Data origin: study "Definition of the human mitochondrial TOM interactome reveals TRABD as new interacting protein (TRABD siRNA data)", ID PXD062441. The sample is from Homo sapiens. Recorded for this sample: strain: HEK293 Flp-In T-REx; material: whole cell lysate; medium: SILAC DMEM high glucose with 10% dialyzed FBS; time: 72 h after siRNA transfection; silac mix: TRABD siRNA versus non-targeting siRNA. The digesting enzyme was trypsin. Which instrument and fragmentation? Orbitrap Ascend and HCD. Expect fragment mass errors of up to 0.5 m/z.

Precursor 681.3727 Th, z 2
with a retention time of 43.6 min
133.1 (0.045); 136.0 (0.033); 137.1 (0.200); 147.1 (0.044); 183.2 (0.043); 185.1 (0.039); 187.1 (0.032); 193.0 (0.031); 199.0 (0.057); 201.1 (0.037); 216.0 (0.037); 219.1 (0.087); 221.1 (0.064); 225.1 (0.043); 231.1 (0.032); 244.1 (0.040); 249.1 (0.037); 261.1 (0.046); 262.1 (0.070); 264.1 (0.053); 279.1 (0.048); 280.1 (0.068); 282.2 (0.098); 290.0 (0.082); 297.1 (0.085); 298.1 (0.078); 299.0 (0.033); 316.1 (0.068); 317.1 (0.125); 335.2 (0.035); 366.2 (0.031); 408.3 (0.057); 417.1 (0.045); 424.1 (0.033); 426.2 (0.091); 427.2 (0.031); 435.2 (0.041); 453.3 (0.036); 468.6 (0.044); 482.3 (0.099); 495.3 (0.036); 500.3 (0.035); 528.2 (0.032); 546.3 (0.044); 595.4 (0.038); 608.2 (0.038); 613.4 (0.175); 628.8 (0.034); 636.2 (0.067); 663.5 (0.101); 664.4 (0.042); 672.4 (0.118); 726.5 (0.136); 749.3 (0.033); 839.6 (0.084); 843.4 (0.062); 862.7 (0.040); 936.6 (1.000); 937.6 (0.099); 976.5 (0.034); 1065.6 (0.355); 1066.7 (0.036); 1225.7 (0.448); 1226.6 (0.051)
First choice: K(+8)C(cam)EPIIMTVPR(+10)
Estimated probability: 99%
Molecular formula: C46[13C]12H102N10[15N]6O16S2 | Monoisotopic mass: 1360.7326 Da | Mass error: -1.3 ppm | Share of listed intensity explained: 62% | Stretches of unproven order: T8-V9
Marked peaks: 185.1 y1; 264.1 y2-H2O; 279.1 b2-H2O; 280.1 b2-NH3; 282.2 y2; 297.1 b2; 408.3 b3-H2O; 426.2 b3; 427.2 b3 isotope; 482.3 y4; 495.3 a4; 595.4 y5-H2O; 613.4 y5; 636.2 b5; 672.4 prec-H2O++; 726.5 y6; 749.3 b6; 839.6 y7; 936.6 y8; 937.6 y8 isotope; 1065.6 y9; 1066.7 y9 isotope; 1225.7 y10; 1226.6 y10 isotope